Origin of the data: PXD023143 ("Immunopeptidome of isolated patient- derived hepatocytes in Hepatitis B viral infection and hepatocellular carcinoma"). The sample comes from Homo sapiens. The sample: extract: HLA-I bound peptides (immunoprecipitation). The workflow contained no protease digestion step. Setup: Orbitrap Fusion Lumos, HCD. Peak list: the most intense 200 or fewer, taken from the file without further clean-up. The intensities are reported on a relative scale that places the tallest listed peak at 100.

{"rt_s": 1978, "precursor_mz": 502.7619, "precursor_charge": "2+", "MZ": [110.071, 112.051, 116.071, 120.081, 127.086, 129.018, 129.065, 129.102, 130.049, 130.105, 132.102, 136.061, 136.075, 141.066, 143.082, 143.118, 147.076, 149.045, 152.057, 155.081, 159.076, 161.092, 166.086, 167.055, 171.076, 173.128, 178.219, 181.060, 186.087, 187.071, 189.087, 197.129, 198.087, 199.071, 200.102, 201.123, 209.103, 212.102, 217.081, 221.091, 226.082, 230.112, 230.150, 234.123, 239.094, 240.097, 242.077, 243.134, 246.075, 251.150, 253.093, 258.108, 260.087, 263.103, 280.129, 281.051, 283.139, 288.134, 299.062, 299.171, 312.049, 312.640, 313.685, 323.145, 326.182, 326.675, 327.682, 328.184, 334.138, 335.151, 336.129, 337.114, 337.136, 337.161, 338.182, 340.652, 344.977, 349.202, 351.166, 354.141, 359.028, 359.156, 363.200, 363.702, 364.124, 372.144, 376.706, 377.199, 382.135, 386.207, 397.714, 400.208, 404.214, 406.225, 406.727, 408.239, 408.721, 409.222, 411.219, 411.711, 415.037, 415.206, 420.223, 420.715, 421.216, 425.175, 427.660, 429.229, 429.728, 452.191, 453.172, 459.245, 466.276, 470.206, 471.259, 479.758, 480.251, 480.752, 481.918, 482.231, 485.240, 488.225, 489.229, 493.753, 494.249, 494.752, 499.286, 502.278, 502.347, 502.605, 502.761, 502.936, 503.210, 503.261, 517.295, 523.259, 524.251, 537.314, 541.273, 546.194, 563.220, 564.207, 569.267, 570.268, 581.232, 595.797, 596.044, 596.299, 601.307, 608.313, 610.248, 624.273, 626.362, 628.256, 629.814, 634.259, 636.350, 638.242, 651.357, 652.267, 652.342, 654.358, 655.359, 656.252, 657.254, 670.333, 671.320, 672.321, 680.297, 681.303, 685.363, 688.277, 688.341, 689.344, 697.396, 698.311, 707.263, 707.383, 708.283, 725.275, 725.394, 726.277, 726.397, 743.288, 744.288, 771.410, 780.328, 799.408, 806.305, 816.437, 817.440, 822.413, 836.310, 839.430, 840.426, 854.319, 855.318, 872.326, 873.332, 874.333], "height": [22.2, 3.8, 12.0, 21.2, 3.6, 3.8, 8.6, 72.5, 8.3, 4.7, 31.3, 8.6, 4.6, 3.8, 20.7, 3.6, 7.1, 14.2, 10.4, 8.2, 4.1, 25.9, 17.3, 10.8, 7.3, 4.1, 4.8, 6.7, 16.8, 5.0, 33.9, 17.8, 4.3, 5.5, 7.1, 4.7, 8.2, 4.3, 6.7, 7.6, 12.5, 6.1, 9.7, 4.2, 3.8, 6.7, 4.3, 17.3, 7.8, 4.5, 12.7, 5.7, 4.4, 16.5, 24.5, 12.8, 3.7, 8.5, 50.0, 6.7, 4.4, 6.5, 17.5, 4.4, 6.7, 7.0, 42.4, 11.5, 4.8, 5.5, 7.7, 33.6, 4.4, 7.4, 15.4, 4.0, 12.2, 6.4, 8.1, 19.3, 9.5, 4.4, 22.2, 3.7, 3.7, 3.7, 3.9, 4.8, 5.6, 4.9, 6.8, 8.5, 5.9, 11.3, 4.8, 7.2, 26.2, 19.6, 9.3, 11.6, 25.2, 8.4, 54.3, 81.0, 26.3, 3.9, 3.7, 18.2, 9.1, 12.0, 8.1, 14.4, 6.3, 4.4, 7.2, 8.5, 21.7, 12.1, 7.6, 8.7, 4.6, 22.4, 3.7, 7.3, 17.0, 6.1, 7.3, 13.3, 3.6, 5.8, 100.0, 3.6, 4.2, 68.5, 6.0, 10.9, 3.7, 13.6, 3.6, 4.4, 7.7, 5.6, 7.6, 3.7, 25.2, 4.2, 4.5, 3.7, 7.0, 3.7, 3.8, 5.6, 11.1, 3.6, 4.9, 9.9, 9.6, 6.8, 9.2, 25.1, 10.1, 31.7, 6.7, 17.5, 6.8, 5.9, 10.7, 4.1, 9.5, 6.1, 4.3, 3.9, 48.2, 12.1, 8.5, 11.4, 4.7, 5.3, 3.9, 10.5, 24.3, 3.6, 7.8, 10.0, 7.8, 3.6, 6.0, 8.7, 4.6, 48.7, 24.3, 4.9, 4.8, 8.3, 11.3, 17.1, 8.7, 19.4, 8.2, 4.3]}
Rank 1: STKSIHANF
Certainty: very strong, 99%
Modifications: none
Formula: C44H69N13O14
Precursor error: +0.6 ppm
Explained intensity: 41%
Cleavages seen: 8 of 8
Protein: Ankyrin repeat and KH domain-containing protein 1 (ANKHD1, Q8IWZ3)
Taxon: Homo sapiens
Precursor neutral mass: 1003.509 Da
Fragment ions:
- immonium H, 110.071
- immonium F, 120.081
- a2, 161.092
- y1, 166.086
- b2-H2O, 171.076
- b2, 189.087
- y2-NH3, 263.103
- y2, 280.129
- b3-H2O, 299.171
- int(HAN), 323.145
- b6++, 327.682
- b6++ 13C, 328.184
- y3-NH3, 334.138
- int(SIH), 338.182
- y3, 351.166
- b7++, 363.200
- b7++ 13C, 363.702
- b4-H2O, 386.207
- y7-NH3++, 400.208
- b4, 404.214
- y7++, 408.721
- int(SIHA), 409.222
- b8-H2O++, 411.219
- b8-NH3++, 411.711
- b8++, 420.223
- y8++, 459.245
- int(KSIH), 466.276
- y4, 488.225
- y4 13C, 489.229
- prec-H2O++, 493.753
- prec-NH3++, 494.249
- prec-NH3++ 13C, 494.752
- b5-H2O, 499.286
- prec++, 502.761
- prec++ 13C, 503.261
- b5, 517.295
- y5, 601.307
- a6, 626.362
- b6-H2O, 636.350
- b6, 654.358
- b6 13C, 655.359
- y6-H2O, 670.333
- y6-NH3, 671.320
- y6-NH3 13C, 672.321
- y6, 688.341
- y6 13C, 689.344
- a7, 697.396
- b7-H2O, 707.383
- b7, 725.394
- b7 13C, 726.397
- y7-NH3, 799.408
- y7, 816.437
- y7 13C, 817.440
- b8-NH3, 822.413
- b8, 839.430